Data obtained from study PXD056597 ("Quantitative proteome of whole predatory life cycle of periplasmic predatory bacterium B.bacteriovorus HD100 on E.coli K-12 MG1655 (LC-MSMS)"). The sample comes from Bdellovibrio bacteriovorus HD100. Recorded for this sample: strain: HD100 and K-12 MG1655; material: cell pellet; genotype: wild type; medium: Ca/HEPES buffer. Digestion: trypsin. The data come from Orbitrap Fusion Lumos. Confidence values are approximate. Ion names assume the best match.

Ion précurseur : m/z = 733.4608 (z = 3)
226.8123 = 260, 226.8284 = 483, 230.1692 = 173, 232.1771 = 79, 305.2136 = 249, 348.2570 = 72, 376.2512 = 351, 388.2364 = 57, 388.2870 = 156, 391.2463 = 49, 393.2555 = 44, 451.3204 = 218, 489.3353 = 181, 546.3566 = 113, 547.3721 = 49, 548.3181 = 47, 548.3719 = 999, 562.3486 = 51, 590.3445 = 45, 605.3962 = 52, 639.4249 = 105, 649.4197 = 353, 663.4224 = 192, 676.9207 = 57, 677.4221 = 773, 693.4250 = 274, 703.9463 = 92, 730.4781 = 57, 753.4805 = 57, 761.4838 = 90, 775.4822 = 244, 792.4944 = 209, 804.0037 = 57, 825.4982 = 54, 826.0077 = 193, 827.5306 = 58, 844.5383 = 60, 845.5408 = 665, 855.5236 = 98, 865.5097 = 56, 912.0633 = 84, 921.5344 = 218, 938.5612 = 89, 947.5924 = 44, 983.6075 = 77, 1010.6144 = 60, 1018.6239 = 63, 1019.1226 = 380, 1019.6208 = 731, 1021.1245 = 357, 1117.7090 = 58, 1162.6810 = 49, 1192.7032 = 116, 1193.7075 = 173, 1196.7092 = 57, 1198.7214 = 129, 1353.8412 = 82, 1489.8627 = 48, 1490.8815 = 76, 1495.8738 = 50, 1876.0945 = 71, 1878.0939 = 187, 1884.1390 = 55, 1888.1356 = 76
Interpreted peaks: 451.3204: y(1); 548.3719: y(2); 649.4197: y(3); 845.5408: y(5); 639.4249: y(6)++; 703.9463: y(7)++; 753.4805: y(8)++; 855.5236: y(10)++; 912.0633: y(11)++; 376.2512: b(1); 489.3353: b(2); 546.3566: b(3); 693.4250: b(4); 792.4944: b(5); 921.5344: b(6); 1353.8412: b(7); 677.4221: b(7)++; 775.4822: b(9)++; 826.0077: b(10)++; 730.4781: y(4)-H2O; 827.5306: y(5)-H2O; 348.2570: a(1); 562.3486: int EK[TMTpro]; 305.2136: cleaved tag
Match: [TMTpro]-ALGFVEK[TMTpro]PVTPK[TMTpro] (high)
Modifications: a TMTpro tag on the N-terminus, a TMTpro tag on K7 and a TMTpro tag on K12; Molecular formula: C85[13C]21H175N17[15N]6O25; Calculated mass: 2197.3656 Da; Share of listed intensity explained: 54%; Bonds covered: 10 of 11; Taxon: Bdellovibrio bacteriovorus; Precursor neutral mass: 2197.361 Da; Order taken from the database: P8-V9